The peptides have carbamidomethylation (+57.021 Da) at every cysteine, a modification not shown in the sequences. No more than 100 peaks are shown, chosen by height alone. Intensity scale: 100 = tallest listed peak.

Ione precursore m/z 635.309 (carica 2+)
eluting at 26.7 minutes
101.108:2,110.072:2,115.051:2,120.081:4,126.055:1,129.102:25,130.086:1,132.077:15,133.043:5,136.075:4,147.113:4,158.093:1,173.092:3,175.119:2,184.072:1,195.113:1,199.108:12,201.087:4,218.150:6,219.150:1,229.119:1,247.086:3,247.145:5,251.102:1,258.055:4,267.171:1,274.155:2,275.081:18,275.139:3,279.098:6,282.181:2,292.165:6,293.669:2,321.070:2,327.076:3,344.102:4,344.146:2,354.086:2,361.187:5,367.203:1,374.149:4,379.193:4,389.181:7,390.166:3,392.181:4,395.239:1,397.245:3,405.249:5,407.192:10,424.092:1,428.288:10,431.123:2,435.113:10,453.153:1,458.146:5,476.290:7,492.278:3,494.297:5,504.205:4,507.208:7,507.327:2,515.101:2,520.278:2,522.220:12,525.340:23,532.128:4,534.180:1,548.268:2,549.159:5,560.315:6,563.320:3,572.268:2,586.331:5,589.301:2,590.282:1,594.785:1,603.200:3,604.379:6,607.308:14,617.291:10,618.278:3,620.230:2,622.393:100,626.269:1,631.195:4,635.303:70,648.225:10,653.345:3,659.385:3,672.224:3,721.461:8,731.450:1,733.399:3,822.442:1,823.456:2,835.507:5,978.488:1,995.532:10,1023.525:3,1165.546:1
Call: NCCNVPPPLAK
Reliability: near certain
PTMs: only the fixed ones
Formula: C53H88N16O16S2
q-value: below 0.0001
Source protein: GCS light chain (SMACR_06511, A0A8S8ZF87)
Residues: 247-257
Measured neutral mass: 1268.603 Da
Residues the ladder does not order: N1-C2, P8-L9
Peak annotations: 101.11 = immonium K, 129.10 = y1-H2O, 130.09 = y1-NH3, 133.04 = immonium C(cam), 147.11 = y1, 195.11 = internal PP, 218.15 = y2, 247.09 = a2, 258.06 = b2-NH3, 275.08 = b2, 282.18 = internal PLA, 292.17 = internal PPP, 321.07 = internal CC, 374.15 = internal CNV, 405.25 = internal PPPL, 428.29 = y4, 435.11 = b3, 476.29 = internal PPPLA, 525.34 = y5, 532.13 = b4-NH3, 534.18 = internal CCNV, 549.16 = b4, 620.23 = a5, 622.39 = y6, 631.20 = b5-NH3, 648.23 = b5, 721.46 = y7, 835.51 = y8, 995.53 = y9

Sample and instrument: The sample was taken from Sordaria macrospora. Sample conditions: strain: R19027 (wild type); genotype: wild type; genome: PRJNA391581; material: mycelium; time: 7 days; medium: BMM liquid medium; method: trypsin digestion, pH 8. The proteins were cleaved with trypsin.